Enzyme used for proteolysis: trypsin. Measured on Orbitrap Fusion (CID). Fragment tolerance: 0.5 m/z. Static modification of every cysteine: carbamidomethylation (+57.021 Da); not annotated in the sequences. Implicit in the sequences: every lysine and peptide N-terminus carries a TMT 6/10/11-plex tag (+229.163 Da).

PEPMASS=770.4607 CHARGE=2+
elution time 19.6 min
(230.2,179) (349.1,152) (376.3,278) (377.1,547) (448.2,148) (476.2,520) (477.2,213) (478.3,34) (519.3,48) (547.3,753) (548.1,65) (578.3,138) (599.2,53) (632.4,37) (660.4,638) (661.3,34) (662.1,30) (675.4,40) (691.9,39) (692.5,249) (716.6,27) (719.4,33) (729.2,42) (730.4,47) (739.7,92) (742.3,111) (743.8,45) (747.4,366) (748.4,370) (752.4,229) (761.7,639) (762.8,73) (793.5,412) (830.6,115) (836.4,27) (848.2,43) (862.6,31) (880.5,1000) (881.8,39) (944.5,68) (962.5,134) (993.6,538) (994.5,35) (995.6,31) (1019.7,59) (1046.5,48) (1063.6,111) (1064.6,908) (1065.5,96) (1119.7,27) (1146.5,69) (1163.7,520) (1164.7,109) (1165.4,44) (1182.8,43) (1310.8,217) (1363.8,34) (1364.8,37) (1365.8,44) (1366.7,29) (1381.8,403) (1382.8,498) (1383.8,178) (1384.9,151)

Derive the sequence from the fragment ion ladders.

The neutral mass calculated from the precursor m/z 770.4607 and charge 2+ is 1538.907 Da.

We read the y series from the C-terminus, starting from water plus a proton (19.018):
y1 376.3: +357.3 = K(+229.16)
y3 578.3: +202.0 = a gap that fits A + M, or D + S, or T + T (order open)
y4 692.5: +114.2 = N
y5 793.5: +101.0 = T
y6 880.5: +87.0 = S
y7 993.6: +113.1 = L/I
y8 1064.6: +71.0 = A
y9 1163.7: +99.1 = V
End of the y ladder to MH+: 376.2 = F with the terminal +229.16

The b series goes from the N-terminus, and its starting value is a proton (1.007):
b1 377.1: +376.1 = F with the terminal +229.16
b2 476.2: +99.1 = V
b3 547.3: +71.1 = A
b4 660.4: +113.1 = L/I
b5 747.4: +87.0 = S
b7 962.5: +215.1 = a gap that fits N + T, or Q + S (order open)
b8 1063.6: +101.1 = T
Beyond the last b ion, up to the whole peptide (MH+, less water): 458.3 = a gap that fits K(+229.16) + T (order open)

b 1063.6 plus y 376.3 differs from the neutral mass plus two protons by 101.0 = T

FVALSTNTTK is the matched peptide, and its calculated mass is 1538.907 Da. The masses do not tell L from I, so that choice is not read from the ladders.

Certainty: 99%
Peak annotations: 349.1 -> a(1) | 376.3 -> y(1) | 377.1 -> b(1) | 448.2 -> a(2) | 476.2 -> b(2) | 519.3 -> a(3) | 547.3 -> b(3) | 548.1 -> b(3) iso1 | 578.3 -> y(3) | 632.4 -> a(4) | 660.4 -> b(4) | 661.3 -> b(4) iso1 | 675.4 -> y(4)-NH3 | 692.5 -> y(4) | 719.4 -> a(5) | 747.4 -> b(5) | 761.7 -> prec-H2O++ | 793.5 -> y(5) | 830.6 -> b(6)-H2O | 862.6 -> y(6)-H2O | 880.5 -> y(6) | 944.5 -> b(7)-H2O | 962.5 -> b(7) | 993.6 -> y(7) | 994.5 -> y(7) iso1 | 1063.6 -> b(8) | 1064.6 -> y(8) | 1065.5 -> y(8) iso1 | 1163.7 -> y(9)